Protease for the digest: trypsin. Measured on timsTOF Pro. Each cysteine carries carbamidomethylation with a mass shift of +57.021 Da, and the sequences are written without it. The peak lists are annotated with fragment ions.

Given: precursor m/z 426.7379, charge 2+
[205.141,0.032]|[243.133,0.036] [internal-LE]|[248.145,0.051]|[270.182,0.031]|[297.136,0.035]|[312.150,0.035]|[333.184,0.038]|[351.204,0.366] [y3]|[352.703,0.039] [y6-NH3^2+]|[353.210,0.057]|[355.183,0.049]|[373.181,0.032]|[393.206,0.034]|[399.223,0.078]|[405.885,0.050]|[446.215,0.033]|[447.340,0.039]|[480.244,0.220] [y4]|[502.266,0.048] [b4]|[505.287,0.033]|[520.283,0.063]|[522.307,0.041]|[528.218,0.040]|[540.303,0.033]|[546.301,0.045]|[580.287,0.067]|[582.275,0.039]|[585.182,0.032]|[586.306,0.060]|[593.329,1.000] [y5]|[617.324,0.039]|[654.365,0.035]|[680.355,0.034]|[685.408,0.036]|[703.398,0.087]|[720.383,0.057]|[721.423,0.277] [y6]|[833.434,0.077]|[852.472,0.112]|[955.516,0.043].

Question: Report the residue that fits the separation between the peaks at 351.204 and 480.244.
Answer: The gap is 129.040, which matches glutamate (E), residue mass 129.043.

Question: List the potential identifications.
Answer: MKLEFGK (prob. 98%)